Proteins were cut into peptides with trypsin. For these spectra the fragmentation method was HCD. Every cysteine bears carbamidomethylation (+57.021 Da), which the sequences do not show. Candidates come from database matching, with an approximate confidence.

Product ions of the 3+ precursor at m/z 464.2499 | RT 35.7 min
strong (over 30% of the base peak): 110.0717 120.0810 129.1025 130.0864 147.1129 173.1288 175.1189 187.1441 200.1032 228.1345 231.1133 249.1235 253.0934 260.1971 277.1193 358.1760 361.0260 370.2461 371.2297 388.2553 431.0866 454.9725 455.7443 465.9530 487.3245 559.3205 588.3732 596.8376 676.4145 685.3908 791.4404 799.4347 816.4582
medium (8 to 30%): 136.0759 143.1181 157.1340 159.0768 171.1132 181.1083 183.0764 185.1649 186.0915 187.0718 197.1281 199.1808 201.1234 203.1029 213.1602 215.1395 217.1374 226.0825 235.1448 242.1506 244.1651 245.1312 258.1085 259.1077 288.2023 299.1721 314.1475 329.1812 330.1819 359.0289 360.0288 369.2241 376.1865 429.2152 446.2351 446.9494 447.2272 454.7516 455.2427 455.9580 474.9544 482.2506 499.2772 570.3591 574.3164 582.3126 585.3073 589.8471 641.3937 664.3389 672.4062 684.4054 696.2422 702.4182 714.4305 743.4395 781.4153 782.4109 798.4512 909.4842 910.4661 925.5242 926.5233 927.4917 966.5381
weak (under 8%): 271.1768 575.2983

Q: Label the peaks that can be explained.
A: [(147.11, "y1"), (260.20, "y2"), (388.26, "y3"), (487.32, "y4"), (244.17, "y4++"), (588.37, "y5"), (702.42, "y6"), (816.46, "y7"), (277.12, "b2"), (376.19, "b3"), (447.23, "b4"), (129.10, "y1-H2O"), (130.09, "y1-NH3"), (370.25, "y3-H2O"), (371.23, "y3-NH3"), (570.36, "y5-H2O"), (684.41, "y6-H2O"), (685.39, "y6-NH3"), (798.45, "y7-H2O"), (799.43, "y7-NH3"), (927.49, "y8-NH3"), (499.28, "y9-H2O++"), (259.11, "b2-H2O"), (358.18, "b3-H2O"), (429.22, "b4-H2O"), (249.12, "a2"), (299.17, "internal VAQ"), (314.15, "internal AQN"), (329.18, "internal TVQ"), (120.08, "imm F")]

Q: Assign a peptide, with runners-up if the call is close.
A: EFVAQNNTVQIK
Assignment confidence: secure
Other possibilities: n/a

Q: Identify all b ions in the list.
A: b2, b3 and b4.

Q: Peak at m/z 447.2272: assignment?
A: The ion observed at m/z 447.2272 is b4. It represents the first 4 residues (EFVA), charge 1+.